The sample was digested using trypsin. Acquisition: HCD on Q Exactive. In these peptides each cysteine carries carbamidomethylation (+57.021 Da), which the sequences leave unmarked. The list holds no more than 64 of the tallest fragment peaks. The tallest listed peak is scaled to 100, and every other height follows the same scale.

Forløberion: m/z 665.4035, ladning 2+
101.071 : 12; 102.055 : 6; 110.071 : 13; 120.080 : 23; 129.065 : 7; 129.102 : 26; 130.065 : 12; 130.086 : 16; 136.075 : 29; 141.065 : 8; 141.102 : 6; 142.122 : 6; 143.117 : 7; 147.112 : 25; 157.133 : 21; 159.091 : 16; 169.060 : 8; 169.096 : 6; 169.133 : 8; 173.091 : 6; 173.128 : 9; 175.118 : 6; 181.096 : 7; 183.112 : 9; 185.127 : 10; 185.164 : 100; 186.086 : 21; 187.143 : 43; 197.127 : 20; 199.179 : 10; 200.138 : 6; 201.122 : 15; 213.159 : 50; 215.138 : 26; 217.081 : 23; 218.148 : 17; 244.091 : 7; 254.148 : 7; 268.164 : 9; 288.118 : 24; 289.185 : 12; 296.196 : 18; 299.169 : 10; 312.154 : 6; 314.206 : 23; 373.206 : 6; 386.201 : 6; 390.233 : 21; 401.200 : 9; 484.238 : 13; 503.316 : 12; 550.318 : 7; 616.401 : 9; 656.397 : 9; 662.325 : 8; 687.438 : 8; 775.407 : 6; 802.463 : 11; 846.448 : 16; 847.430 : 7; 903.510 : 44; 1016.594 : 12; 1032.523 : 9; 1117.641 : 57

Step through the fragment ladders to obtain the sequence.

The precursor's neutral mass is 1328.792 Da, given m/z 665.4035 and charge 2+.

Stepping through the y ions from the C-terminus, beginning from water plus a proton (19.018):
y1 147.112: +128.094 = K
y2 218.148: +71.036 = A
y3 289.185: +71.037 = A
y4 390.233: +101.048 = T
y5 503.316: +113.083 = L/I
y6 616.401: +113.085 = L/I
y7 687.438: +71.037 = A
y8 802.463: +115.025 = D
y9 903.510: +101.047 = T
y10 1016.594: +113.084 = L/I
y11 1117.641: +101.047 = T
From the final y ion to the whole peptide (MH+): 212.16 = a gap (could be L/I + V, in either order)

Reading from the N-terminal end, the b series starts at a proton (1.007):
b2 213.159: +212.152 = a gap (could be L/I + V, in either order)
b3 314.206: +101.047 = T

Partial sequence: <212.152>TLTDALLTAAK. Any L could be I.

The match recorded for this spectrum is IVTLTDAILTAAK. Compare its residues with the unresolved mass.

IV accounts for the 212.152 gap (calc. 212.152).
Peptide mass: 1328.792 Da (calculated).

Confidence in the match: high, 99%
Labelled peaks: 129.102 = y1-H2O, 130.086 = y1-NH3, 147.112 = y1, 157.133 = AI-CO internal, 173.091 = TA internal, 185.127 = AI internal, 185.164 = a2, 187.143 = TL-CO internal, 197.127 = TL-H2O internal, 200.138 = y2-H2O, 201.122 = y2-NH3, 213.159 = b2, 215.138 = TL internal, 217.081 = TD internal, 218.148 = y2, 288.118 = TDA internal, 289.185 = y3, 296.196 = b3-H2O, 314.206 = b3, 373.206 = y4-NH3, 390.233 = y4, 401.200 = LTDA internal, 503.316 = y5, 550.318 = y11-H2O(2+), 616.401 = y6, 656.397 = prec-H2O(2+), 687.438 = y7, 802.463 = y8, 903.510 = y9, 1016.594 = y10, 1117.641 = y11